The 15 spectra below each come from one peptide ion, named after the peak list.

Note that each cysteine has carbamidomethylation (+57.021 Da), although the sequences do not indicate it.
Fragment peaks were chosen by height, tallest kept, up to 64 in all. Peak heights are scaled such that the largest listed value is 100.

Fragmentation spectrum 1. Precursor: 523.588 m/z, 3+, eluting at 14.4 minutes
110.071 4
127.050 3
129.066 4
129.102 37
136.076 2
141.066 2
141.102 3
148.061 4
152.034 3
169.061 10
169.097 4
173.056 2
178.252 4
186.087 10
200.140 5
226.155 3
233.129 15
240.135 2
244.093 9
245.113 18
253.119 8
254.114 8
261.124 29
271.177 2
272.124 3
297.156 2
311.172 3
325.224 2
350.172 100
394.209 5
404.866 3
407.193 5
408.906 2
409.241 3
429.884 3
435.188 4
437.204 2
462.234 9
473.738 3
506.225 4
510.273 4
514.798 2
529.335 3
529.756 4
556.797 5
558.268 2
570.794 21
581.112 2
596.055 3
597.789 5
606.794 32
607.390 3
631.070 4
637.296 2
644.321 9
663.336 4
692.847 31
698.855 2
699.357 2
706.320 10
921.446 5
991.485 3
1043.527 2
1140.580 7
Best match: GDALPGHSKPSRSME, probability 99%
Peak annotations: Imm-H at 110.071 | y(1) at 148.061 | b(2) at 173.056 | b(3) at 244.093 | y(9)^2 at 529.756 | y(10)^2 at 558.268 | y(11)-H2O^2 at 597.789 | y(11)^2 at 606.794 | y(12)^2 at 663.336 | y(13)^2 at 698.855 | y(13)^2 iso1 at 699.357 | y(6) at 706.320 | y(8) at 921.446

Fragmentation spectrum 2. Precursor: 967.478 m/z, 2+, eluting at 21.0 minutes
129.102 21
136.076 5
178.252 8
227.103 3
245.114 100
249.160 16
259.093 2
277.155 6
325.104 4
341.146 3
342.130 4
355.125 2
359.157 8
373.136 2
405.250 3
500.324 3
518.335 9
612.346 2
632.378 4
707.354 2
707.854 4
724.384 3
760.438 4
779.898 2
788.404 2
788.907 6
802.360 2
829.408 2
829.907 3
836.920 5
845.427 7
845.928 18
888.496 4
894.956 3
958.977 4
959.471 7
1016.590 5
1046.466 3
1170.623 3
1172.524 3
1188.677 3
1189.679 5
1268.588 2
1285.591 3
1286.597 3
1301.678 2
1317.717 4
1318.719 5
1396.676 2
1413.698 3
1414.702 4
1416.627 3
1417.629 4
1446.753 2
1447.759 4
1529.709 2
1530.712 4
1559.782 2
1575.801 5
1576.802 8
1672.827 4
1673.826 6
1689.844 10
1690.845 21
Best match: YIKLNQQKTAEEENPE, probability 99%
Peak annotations: Imm-Y at 136.076 | y(2)-H2O at 227.103 | y(2) at 245.114 | a(2) at 249.160 | EE internal at 259.093 | b(2) at 277.155 | y(3)-H2O at 341.146 | y(3)-NH3 at 342.130 | EEN-H2O internal at 355.125 | y(3) at 359.157 | EEN internal at 373.136 | b(3) at 405.250 | b(4)-H2O at 500.324 | b(4) at 518.335 | b(5) at 632.378 | b(6) at 760.438 | b(13)-NH3^2 at 779.898 | b(13)^2 at 788.404 | y(14)^2 at 829.408 | y(14)^2 iso1 at 829.907 | b(14)-NH3^2 at 836.920 | b(14)^2 at 845.427 | b(7) at 888.496 | b(8) at 1016.590 | y(9) at 1046.466 | b(10) at 1188.677 | b(10) iso1 at 1189.679 | b(11) at 1317.717 | b(11) iso1 at 1318.719 | y(12) at 1416.627 | y(12) iso1 at 1417.629 | b(12) at 1446.753 | y(13) at 1529.709 | b(13) at 1575.801 | b(13) iso1 at 1576.802 | b(14)-NH3 at 1672.827 | b(14)-NH3 iso1 at 1673.826 | b(14) at 1689.844 | b(14) iso1 at 1690.845

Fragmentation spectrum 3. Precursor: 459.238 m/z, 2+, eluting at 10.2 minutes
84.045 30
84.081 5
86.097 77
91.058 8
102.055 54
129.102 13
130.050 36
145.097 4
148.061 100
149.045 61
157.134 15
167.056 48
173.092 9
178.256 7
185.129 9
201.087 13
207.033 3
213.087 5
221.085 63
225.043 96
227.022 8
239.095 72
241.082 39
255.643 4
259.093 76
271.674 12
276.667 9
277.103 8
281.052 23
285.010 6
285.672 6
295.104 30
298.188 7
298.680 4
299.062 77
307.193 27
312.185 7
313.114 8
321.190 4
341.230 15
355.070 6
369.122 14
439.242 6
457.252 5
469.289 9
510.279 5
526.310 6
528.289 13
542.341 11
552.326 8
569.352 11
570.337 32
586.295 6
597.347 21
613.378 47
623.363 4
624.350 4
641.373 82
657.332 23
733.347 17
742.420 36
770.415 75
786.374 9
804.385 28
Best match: IARQTAEE, probability 99%
Peak annotations: Imm-E-H2O at 84.045 | Imm-L/I at 86.097 | Imm-E at 102.055 | y(1)-H2O at 130.050 | y(1) at 148.061 | a(2) at 157.134 | b(2) at 185.129 | y(2)-H2O at 259.093 | b(5)-H2O^2 at 276.667 | y(2) at 277.103 | b(5)^2 at 285.672 | b(6)-H2O^2 at 312.185 | b(6)^2 at 321.190 | b(3) at 341.230 | ARQT internal at 457.252 | b(4) at 469.289 | a(5) at 542.341 | b(5)-H2O at 552.326 | b(5) at 570.337 | a(6) at 613.378 | b(6)-H2O at 623.363 | b(6)-NH3 at 624.350 | b(6) at 641.373 | y(6) at 733.347 | a(7) at 742.420 | b(7) at 770.415 | y(7)-H2O at 786.374 | y(7) at 804.385

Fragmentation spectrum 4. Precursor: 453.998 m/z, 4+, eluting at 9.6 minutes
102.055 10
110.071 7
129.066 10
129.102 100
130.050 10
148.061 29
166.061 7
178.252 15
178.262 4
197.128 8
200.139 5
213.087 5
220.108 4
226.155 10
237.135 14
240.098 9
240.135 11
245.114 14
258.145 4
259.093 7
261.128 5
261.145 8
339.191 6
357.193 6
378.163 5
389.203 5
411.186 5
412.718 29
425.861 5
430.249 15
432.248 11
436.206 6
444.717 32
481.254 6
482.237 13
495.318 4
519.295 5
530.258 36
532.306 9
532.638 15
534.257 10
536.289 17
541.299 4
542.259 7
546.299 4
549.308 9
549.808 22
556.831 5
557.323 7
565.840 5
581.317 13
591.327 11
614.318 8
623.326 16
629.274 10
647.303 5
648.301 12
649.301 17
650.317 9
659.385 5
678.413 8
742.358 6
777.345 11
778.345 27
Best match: AGEKVEKPDTKEKKPE, probability 99%
Peak annotations: Imm-E at 102.055 | b(2) at 129.066 | y(1)-H2O at 130.050 | y(1) at 148.061 | b(3)-H2O at 240.098 | y(2) at 245.114 | y(7)^2 at 430.249 | y(13)^3 at 519.295 | y(9)^2 at 536.289 | y(15)^3 at 581.317 | y(10)-H2O^2 at 591.327 | b(6) at 614.318

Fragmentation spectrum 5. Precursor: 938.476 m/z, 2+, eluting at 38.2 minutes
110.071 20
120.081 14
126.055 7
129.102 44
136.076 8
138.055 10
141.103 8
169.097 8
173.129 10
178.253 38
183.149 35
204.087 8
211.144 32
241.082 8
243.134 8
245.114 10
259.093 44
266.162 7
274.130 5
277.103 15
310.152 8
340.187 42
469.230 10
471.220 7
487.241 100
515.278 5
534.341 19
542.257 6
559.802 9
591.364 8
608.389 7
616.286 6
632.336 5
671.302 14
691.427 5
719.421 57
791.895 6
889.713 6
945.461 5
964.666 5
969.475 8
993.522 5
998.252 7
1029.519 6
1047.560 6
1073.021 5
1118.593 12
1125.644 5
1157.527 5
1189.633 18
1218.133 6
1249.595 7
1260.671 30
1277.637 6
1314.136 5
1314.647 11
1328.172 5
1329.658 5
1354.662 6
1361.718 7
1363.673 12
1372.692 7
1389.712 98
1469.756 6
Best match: HGLLLGQPSSGAAAEPLEE, probability 99%
Peak annotations: Imm-H at 110.071 | PL-CO internal at 183.149 | PL internal at 211.144 | LE internal at 243.134 | y(2)-H2O at 259.093 | y(2) at 277.103 | EPL internal at 340.187 | y(4)-H2O at 469.230 | PSSGAA internal at 471.220 | y(4) at 487.241 | b(11)-H2O^2 at 515.278 | b(5) at 534.341 | b(12)^2 at 559.802 | b(6) at 591.364 | y(5) at 616.286 | a(7) at 691.427 | b(7) at 719.421 | b(11) at 1047.560 | b(12) at 1118.593 | y(12) at 1157.527 | b(13) at 1189.633 | b(14) at 1260.671 | a(15) at 1361.718 | b(15)-NH3 at 1372.692 | b(15) at 1389.712

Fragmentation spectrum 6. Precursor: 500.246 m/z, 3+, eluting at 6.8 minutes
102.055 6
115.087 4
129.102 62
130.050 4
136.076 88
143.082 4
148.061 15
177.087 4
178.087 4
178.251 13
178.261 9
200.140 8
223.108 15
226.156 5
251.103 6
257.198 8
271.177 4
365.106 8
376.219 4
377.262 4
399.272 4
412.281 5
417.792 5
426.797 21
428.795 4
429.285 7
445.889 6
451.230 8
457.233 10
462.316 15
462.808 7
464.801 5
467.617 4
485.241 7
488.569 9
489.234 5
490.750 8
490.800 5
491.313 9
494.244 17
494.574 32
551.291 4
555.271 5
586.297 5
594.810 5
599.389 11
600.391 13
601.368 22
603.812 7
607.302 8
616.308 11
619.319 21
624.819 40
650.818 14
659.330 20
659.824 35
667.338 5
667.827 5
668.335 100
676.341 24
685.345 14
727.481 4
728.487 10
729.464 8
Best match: YSSSKRRDEKNE, probability 99%
Peak annotations: Imm-E at 102.055 | y(1)-H2O at 130.050 | Imm-Y at 136.076 | y(1) at 148.061 | a(2) at 223.108 | b(2) at 251.103 | y(11)^3 at 445.889 | b(8)^2 at 490.750 | p-H2O^3 at 494.244 | p-NH3^3 at 494.574 | b(9)^2 at 555.271 | y(10)-NH3^2 at 616.308 | b(10)^2 at 619.319 | y(10)^2 at 624.819 | y(11)-H2O^2 at 659.330 | y(11)-NH3^2 at 659.824 | b(11)-H2O^2 at 667.338 | b(11)-NH3^2 at 667.827 | y(11)^2 at 668.335 | b(11)^2 at 676.341

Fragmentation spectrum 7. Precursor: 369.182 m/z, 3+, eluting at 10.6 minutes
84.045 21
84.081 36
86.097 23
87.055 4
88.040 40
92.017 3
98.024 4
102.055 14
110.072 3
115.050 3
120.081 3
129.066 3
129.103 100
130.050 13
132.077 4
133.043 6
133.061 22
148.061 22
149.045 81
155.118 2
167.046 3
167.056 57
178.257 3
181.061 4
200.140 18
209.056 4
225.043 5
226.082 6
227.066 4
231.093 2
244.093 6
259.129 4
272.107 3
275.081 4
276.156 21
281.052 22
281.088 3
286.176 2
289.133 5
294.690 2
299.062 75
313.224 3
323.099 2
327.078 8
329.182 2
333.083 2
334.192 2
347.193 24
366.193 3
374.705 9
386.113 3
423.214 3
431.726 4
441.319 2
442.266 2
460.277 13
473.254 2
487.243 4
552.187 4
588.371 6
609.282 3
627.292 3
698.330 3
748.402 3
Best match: DQNCKLAKE, probability 99%
Peak annotations: Imm-E-H2O at 84.045 | Imm-K-NH3 at 84.081 | Imm-L/I at 86.097 | Imm-N at 87.055 | a(1) at 88.040 | Imm-E at 102.055 | y(1)-H2O at 130.050 | Imm-C(cam) at 133.043 | y(1) at 148.061 | b(2)-H2O at 226.082 | b(2)-NH3 at 227.066 | b(2) at 244.093 | y(2)-NH3 at 259.129 | y(2) at 276.156 | y(5)-NH3^2 at 286.176 | y(5)^2 at 294.690 | KLA internal at 313.224 | y(3)-H2O at 329.182 | y(3) at 347.193 | y(6)-NH3^2 at 366.193 | y(6)^2 at 374.705 | y(7)-NH3^2 at 423.214 | y(7)^2 at 431.726 | KLAK internal at 441.319 | y(4)-H2O at 442.266 | y(4) at 460.277 | CKLA internal at 473.254 | y(8)-NH3^2 at 487.243 | y(5) at 588.371 | y(6) at 748.402

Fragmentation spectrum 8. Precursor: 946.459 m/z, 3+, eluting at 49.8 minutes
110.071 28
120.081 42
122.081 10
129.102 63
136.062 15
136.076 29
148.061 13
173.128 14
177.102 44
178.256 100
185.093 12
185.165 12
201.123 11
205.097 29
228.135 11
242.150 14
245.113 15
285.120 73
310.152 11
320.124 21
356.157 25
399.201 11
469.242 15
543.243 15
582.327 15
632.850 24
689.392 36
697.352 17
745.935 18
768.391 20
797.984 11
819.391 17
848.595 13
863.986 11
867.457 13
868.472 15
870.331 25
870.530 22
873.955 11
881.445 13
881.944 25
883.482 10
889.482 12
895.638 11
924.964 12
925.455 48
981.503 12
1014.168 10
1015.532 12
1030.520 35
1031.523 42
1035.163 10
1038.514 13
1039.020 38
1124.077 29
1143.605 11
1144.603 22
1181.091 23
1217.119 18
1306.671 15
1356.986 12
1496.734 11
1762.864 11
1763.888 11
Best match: GFDSANGINISPDDKYIYVADILAHE, probability 99%
Peak annotations: Imm-H at 110.071 | Imm-F at 120.081 | Imm-Y at 136.076 | y(1) at 148.061 | a(2) at 177.102 | b(2) at 205.097 | y(2) at 285.120 | b(3) at 320.124 | y(3) at 356.157 | NGIN internal at 399.201 | y(4) at 469.242 | y(5) at 582.327 | y(6) at 697.352 | y(7) at 768.391 | y(8) at 867.457 | y(15)^2 at 881.445 | y(15)^2 iso1 at 881.944 | y(16)^2 at 924.964 | y(17)^2 at 981.503 | y(9) at 1030.520 | y(9) iso1 at 1031.523 | y(18)^2 at 1038.514 | y(10) at 1143.605 | y(11) at 1306.671

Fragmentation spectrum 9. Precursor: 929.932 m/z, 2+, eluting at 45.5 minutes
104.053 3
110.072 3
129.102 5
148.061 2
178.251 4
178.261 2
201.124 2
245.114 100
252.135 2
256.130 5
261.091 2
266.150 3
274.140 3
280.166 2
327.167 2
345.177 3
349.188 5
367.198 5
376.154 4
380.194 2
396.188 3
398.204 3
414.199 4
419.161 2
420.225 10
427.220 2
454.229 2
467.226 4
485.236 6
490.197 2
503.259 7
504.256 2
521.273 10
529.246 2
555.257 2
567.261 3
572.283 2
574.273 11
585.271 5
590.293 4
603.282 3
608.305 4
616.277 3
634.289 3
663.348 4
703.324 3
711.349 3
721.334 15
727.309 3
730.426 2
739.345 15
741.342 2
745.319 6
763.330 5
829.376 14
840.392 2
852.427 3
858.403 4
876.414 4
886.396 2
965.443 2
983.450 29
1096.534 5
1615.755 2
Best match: SSVASAMELPGPPATSMPE, probability 99%
Peak annotations: Imm-M at 104.053 | y(1) at 148.061 | y(2) at 245.114 | PGP internal at 252.135 | b(3)-H2O at 256.130 | ME internal at 261.091 | PPA internal at 266.150 | b(3) at 274.140 | b(4)-H2O at 327.167 | b(4) at 345.177 | PGPP internal at 349.188 | PPAT internal at 367.198 | y(3) at 376.154 | b(5)-H2O at 414.199 | SAME internal at 419.161 | PGPPA internal at 420.225 | PPATS internal at 454.229 | b(6)-H2O at 485.236 | PGPPAT internal at 521.273 | PPATSM internal at 585.271 | b(7)-H2O at 616.277 | b(7) at 634.289 | b(8)-H2O at 745.319 | b(8) at 763.330 | y(8) at 829.376 | b(9)-H2O at 858.403 | b(9) at 876.414 | y(9) at 886.396 | y(10)-H2O at 965.443 | y(10) at 983.450 | y(11) at 1096.534

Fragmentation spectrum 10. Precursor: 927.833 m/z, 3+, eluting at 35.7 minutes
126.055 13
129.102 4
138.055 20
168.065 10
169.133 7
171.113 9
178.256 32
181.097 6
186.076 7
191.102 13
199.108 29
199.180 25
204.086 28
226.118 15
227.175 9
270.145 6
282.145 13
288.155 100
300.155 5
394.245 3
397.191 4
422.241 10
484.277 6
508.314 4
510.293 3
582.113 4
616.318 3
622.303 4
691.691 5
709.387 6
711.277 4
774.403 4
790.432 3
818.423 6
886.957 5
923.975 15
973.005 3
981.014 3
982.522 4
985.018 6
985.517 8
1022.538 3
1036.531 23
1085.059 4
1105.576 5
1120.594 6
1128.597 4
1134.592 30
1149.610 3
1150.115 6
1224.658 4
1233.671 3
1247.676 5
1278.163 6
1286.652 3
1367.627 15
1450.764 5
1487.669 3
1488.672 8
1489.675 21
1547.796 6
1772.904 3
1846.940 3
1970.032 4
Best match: ILPTTPISEQKGGKPEPPAMPQPVPTA, probability 90%
Peak annotations: y(2) at 191.102 | a(2) at 199.180 | b(2) at 227.175 | y(3)-H2O at 270.145 | PTT-H2O internal at 282.145 | y(3) at 288.155 | PTT internal at 300.155 | PPAM internal at 397.191 | PQPV internal at 422.241 | y(5) at 484.277 | b(5)-H2O at 508.314 | PTTPI internal at 510.293 | PPAMPQ internal at 622.303 | y(7) at 709.387 | y(11) at 1105.576 | y(22)^2 at 1128.597 | b(22)^2 at 1149.610 | b(22)^2 iso1 at 1150.115 | b(24)^2 at 1247.676 | y(25)^2 at 1278.163

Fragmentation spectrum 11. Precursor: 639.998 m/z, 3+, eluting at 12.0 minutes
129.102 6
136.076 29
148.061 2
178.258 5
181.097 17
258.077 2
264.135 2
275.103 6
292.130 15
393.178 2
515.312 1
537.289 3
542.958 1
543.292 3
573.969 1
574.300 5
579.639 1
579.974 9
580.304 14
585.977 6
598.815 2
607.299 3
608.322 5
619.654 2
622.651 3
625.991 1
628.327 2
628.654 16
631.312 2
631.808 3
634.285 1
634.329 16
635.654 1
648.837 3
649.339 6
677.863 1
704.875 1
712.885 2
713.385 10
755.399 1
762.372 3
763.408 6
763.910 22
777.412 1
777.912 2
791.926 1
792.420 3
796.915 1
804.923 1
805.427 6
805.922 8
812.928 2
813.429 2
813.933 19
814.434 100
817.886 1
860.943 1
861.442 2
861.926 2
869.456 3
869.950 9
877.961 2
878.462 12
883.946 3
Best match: YQTTKTNKARRSTSFE, probability 90%
Peak annotations: Imm-Y at 136.076 | y(1) at 148.061 | a(2) at 264.135 | b(2)-NH3 at 275.103 | b(2) at 292.130 | b(3) at 393.178 | y(14)^3 at 542.958 | p-NH3^3 at 634.329 | y(11)^2 at 648.837 | y(12)^2 at 712.885 | y(13)^2 at 763.408 | y(14)-H2O^2 at 804.923 | y(14)-NH3^2 at 805.427 | y(14)-NH3^2 iso1 at 805.922 | y(14)^2 at 813.933 | y(15)-NH3^2 at 869.456 | y(15)^2 at 877.961

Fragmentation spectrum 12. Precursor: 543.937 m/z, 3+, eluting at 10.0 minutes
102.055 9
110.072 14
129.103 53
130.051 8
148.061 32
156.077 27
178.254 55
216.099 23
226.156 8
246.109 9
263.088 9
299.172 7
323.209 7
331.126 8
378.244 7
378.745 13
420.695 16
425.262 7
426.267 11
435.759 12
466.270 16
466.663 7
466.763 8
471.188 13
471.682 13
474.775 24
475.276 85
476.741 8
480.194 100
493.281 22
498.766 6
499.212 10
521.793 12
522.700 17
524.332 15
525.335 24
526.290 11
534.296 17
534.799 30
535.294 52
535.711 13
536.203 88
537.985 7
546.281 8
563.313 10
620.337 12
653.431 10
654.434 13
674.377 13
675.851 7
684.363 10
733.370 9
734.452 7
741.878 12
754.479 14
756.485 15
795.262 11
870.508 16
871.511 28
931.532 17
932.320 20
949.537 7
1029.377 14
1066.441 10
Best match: FRNQKPKPENQDE, probability 90%
Peak annotations: Imm-E at 102.055 | y(1)-H2O at 130.051 | y(1) at 148.061 | y(2) at 263.088 | b(4) at 546.281 | b(9)^2 at 563.313 | b(10)^2 at 620.337 | b(5) at 674.377 | b(11)-NH3^2 at 675.851 | b(11)^2 at 684.363 | b(12)-NH3^2 at 733.370 | b(12)^2 at 741.878

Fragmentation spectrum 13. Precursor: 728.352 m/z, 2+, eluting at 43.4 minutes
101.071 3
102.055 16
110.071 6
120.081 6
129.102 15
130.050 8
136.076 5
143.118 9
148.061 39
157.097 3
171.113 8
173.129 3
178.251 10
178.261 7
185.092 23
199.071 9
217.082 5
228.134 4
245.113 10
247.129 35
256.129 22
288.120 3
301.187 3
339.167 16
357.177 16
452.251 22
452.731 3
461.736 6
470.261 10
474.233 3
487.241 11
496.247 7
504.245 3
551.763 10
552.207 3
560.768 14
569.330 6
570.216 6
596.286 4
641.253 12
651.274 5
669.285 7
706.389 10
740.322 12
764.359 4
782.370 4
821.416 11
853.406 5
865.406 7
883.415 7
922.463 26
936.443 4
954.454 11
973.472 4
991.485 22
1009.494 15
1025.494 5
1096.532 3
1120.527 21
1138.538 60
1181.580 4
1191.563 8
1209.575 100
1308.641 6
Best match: (+42.01)-AAATIVHDTSEAVE, probability 99%
Peak annotations: Imm-E at 102.055 | Imm-H at 110.071 | y(1)-H2O at 130.050 | AV-CO internal at 143.118 | y(1) at 148.061 | a(2) at 157.097 | AV internal at 171.113 | b(2) at 185.092 | DT-H2O internal at 199.071 | DT internal at 217.082 | a(3) at 228.134 | y(2) at 247.129 | b(3) at 256.129 | SEA internal at 288.120 | b(4)-H2O at 339.167 | b(4) at 357.177 | b(5)-H2O at 452.251 | b(9)-H2O^2 at 452.731 | b(9)^2 at 461.736 | b(5) at 470.261 | b(10)-H2O^2 at 496.247 | b(11)-H2O^2 at 560.768 | b(6) at 569.330 | b(12)-H2O^2 at 596.286 | b(7) at 706.389 | b(8) at 821.416 | b(9) at 922.463 | b(10)-H2O at 991.485 | b(10) at 1009.494 | b(11)-H2O at 1120.527 | b(11) at 1138.538 | a(12) at 1181.580 | b(12)-H2O at 1191.563 | b(12) at 1209.575 | b(13) at 1308.641

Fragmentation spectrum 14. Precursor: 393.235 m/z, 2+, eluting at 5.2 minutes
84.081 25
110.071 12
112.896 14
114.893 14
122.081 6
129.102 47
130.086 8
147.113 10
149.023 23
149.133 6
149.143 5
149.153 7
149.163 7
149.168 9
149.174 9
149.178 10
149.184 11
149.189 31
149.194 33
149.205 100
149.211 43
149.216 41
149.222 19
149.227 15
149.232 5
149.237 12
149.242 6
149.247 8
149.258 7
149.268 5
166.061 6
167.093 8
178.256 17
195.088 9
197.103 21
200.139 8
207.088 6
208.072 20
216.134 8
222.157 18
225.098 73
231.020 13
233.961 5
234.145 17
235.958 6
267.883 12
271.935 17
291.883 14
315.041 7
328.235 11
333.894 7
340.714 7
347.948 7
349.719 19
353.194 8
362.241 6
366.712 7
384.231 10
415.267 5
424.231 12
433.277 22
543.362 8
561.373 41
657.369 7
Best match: SHKAKSK, probability 99%
Peak annotations: Imm-K-NH3 at 84.081 | Imm-H at 110.071 | y(1)-H2O at 129.102 | y(1)-NH3 at 130.086 | y(1) at 147.113 | a(2) at 197.103 | b(2)-H2O at 207.088 | y(2)-H2O at 216.134 | b(2) at 225.098 | y(2) at 234.145 | KAK internal at 328.235 | y(6)-H2O^2 at 340.714 | y(6)^2 at 349.719 | b(3) at 353.194 | y(3) at 362.241 | p-H2O^2 at 384.231 | y(4)-H2O at 415.267 | b(4) at 424.231 | y(4) at 433.277 | y(5)-H2O at 543.362 | y(5) at 561.373

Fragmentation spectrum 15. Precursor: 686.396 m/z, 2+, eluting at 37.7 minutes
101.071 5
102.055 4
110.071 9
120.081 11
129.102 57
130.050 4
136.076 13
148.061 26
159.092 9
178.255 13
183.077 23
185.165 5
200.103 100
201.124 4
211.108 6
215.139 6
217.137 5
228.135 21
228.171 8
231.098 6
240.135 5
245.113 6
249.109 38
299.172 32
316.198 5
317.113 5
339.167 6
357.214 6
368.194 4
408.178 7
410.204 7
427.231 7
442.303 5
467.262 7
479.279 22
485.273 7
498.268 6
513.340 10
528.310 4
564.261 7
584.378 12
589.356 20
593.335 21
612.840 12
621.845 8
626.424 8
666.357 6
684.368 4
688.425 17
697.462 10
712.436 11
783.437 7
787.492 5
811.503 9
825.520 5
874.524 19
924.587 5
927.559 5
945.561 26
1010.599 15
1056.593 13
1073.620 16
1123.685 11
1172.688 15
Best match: AQVQASVVKVLTE, probability 99%
Peak annotations: Imm-Q at 101.071 | Imm-E at 102.055 | y(1)-H2O at 130.050 | y(1) at 148.061 | b(2)-NH3 at 183.077 | b(2) at 200.103 | LT internal at 215.139 | QV internal at 228.135 | VK internal at 228.171 | y(2)-H2O at 231.098 | y(2) at 249.109 | b(3) at 299.172 | ASVV internal at 357.214 | b(4)-NH3 at 410.204 | b(4) at 427.231 | KVLT internal at 442.303 | b(5) at 498.268 | y(10)-H2O^2 at 528.310 | y(5) at 589.356 | b(7)-H2O at 666.357 | b(7) at 684.368 | y(6) at 688.425 | b(8) at 783.437 | y(7) at 787.492 | y(8) at 874.524 | y(9)-H2O at 927.559 | y(9) at 945.561 | b(10) at 1010.599 | y(10)-NH3 at 1056.593 | y(10) at 1073.620 | b(11) at 1123.685 | y(11) at 1172.688

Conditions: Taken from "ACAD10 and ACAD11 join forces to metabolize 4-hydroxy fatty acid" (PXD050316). The sample was taken from Homo sapiens. Recorded for this sample: material: cell lysate affinity pull-down; extract: anti-HA pull-down. Proteins were proteolysed with Glu-C. Instrument = Orbitrap Fusion Lumos; fragmentation = HCD.